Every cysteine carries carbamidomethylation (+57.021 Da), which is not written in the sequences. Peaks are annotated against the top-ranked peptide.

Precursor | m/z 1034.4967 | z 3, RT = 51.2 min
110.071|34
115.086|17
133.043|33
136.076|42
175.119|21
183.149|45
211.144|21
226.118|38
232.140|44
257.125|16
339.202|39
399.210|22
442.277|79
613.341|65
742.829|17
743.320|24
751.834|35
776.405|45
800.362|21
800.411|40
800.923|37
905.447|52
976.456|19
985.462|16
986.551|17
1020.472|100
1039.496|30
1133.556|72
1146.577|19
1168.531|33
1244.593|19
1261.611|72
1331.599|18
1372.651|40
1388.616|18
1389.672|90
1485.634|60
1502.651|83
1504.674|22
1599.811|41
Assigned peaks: 175.119 (y1), 232.140 (y2), 442.277 (y4), 613.341 (y6), 776.405 (y7), 905.447 (y8), 1020.472 (y9), 1133.556 (y10), 1261.611 (y11), 1389.672 (y12), 1599.811 (y14), 800.411 (y14(2+)), 399.210 (b3), 1039.496 (b10), 1168.531 (b11), 1331.599 (b12), 1388.616 (b13), 1502.651 (b14), 751.834 (b14(2+)), 800.362 (b15(2+)), 1244.593 (y11-NH3), 1372.651 (y12-NH3), 1485.634 (b14-NH3), 742.829 (b14-H2O(2+)), 743.320 (b14-NH3(2+)), 976.456 (b18-NH3(2+)), 183.149 (internal PI-CO), 211.144 (internal PI), 226.118 (internal PGA), 257.125 (internal QQ), 339.202 (internal PIQ), 136.076 (Imm-Y)
ID: QNRPGAQATDEYGNPIQQLDEYGNPIGR
Estimated probability: 99%
Mods: none
Molecular formula: C131H201N41O47
Precursor mass error: +2.7 ppm
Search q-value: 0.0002
Residues whose order the peaks leave open: Q1-R3, P4-D10, G23-N24, P25-I26

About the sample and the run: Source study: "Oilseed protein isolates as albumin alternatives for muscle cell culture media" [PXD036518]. Recorded for this sample: organism: Brassica napus; material: rapeseed protein isolate; extract: alkaline extraction, acid precipitation, soluble at pH 7.2, ultrafiltration 3 kDa. Protein digestion was performed with trypsin. Setup: Orbitrap Exploris 480, HCD.